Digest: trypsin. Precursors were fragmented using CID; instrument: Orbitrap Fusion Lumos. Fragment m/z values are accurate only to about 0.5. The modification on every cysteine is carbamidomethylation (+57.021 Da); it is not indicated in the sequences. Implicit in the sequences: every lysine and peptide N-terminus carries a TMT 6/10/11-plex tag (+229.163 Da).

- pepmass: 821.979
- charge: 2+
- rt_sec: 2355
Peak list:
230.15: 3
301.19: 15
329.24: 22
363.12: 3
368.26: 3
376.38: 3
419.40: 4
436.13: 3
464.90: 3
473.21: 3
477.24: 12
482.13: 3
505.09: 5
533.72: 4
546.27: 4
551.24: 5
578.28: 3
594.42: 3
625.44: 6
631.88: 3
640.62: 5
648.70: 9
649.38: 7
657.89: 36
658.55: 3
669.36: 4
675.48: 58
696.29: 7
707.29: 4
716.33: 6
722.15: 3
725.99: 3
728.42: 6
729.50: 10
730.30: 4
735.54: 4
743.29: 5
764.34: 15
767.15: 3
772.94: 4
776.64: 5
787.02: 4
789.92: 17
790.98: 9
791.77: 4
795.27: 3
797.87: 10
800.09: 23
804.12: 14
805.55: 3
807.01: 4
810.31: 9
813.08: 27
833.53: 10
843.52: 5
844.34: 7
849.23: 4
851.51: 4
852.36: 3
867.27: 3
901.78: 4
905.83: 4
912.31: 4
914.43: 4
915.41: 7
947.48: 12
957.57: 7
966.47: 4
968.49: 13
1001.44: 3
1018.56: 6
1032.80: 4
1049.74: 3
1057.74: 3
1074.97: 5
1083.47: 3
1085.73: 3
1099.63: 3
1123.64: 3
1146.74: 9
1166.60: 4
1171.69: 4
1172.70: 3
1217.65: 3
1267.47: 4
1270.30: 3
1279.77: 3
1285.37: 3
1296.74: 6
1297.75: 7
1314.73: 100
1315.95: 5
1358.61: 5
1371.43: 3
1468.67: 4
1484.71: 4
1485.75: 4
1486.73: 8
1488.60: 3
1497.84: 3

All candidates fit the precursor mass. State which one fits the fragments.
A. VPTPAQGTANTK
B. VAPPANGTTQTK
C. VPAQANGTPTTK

C. Tally of matched b and y ions: 8 for A, 11 for B and 20 for C.

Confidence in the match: firm, 99%
Explained peaks:
1314.73  y11
675.48  y4
657.89  y11^2
813.08  prec-H2O^2
329.24  b1
301.19  a1
968.49  b8
947.48  y7
477.24  y2
833.53  y6
810.31  b6
1146.74  y9
1297.75  y11-NH3
696.29  b5
625.44  b4
1296.74  y11-H2O
1018.56  y8
776.64  y5
1166.60  b10
376.38  y1
1217.65  y10
578.28  y3